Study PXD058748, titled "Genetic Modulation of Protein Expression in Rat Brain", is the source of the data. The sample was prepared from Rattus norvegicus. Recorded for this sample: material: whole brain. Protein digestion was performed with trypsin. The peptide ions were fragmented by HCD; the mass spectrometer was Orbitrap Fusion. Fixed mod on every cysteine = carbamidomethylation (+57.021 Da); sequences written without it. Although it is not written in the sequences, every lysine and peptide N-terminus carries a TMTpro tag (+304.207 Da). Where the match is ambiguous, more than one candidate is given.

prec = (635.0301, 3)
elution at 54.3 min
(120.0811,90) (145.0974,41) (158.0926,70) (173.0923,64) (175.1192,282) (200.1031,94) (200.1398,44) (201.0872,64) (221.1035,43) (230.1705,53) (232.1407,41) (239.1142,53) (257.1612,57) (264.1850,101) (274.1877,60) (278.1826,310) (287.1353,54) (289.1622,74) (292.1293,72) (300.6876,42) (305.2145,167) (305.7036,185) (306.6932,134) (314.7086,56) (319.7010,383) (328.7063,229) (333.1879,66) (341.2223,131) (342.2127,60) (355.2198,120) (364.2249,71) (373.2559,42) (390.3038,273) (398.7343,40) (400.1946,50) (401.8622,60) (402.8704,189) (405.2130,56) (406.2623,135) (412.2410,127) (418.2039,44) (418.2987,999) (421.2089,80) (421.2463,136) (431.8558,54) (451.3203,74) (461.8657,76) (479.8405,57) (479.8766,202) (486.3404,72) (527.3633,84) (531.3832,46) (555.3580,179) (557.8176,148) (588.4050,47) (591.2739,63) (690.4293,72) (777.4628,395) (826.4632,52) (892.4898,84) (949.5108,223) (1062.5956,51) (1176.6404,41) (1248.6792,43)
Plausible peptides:
- LHTANLGDSGFLVVR (99%)
Modifications: only the fixed ones
Formula: C79[13C]7H140N22[15N]2O24
Calculated mass: 1902.0648 Da
Explained intensity: 66%
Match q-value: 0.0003
Protein's organism: Rattus norvegicus
Precursor neutral mass: 1902.068 Da
Residues the ladder does not order: G10-F11
Annotated peaks: y1+ = 175.1192, y2+ = 274.1877, y3+ = 373.2559, y4+ = 486.3404, y6+ = 690.4293, y7+ = 777.4628, y8+ = 892.4898, y9+ = 949.5108, y10+ = 1062.5956, y11+ = 1176.6404, b1+ = 418.2987, b2+ = 555.3580, b2++ = 278.1826, b3++ = 328.7063, b4++ = 364.2249, b5++ = 421.2463, y1-NH3+ = 158.0926, y2-NH3+ = 257.1612, b3-H2O++ = 319.7010, b4-H2O++ = 355.2198, b5-H2O++ = 412.2410, a1+ = 390.3038, a2+ = 527.3633, internal TA-CO = 145.0974, internal TA = 173.0923, internal HT-H2O = 221.1035, internal HT = 239.1142, internal TAN = 287.1353, internal SGF = 292.1293, internal SGFL = 405.2130, immonium F = 120.0811, whole tag = 305.2145